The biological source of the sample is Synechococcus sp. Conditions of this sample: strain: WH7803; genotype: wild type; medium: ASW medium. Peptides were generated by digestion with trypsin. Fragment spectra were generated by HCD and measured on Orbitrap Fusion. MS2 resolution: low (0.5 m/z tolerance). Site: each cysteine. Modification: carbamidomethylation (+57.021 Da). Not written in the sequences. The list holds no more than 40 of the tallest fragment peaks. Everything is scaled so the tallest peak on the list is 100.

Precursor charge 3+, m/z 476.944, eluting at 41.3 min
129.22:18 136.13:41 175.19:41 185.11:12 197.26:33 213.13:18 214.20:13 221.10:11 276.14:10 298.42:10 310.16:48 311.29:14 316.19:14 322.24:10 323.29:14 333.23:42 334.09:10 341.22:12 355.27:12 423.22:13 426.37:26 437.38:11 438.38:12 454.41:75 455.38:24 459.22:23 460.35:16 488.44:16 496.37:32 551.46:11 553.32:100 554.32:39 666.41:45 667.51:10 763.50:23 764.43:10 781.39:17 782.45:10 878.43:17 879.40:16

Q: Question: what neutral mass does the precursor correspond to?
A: First m/z − 1.00728, then × 3: 1427.810 Da.

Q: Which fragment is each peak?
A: 175.19 -> y1, 553.32 -> y5, 666.41 -> y6, 781.39 -> y7, 878.43 -> y8, 488.44 -> y9^2, 341.22 -> b3, 454.41 -> b4, 551.46 -> b5, 276.14 -> b5^2, 763.50 -> b7, 323.29 -> b3-H2O, 437.38 -> b4-NH3, 426.37 -> a4, 136.13 -> imm Y, 455.38 -> b4 iso1, 554.32 -> y5 iso1, 667.51 -> y6 iso1, 764.43 -> b7 iso1, 782.45 -> y7 iso1

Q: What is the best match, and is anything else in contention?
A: KLVIPPDLAYGSR (confident)

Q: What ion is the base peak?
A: m/z 553.32 corresponds to y5, i.e. the last 5 residues (AYGSR), charge 1+.

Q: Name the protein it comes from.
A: Peptidyl-prolyl cis-trans isomerase (L3556_06235, A0ABT6EY98, Candidatus Synechococcus), residues 136 to 148.

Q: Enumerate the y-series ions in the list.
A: y1, y5, y6, y7, y8 and y9.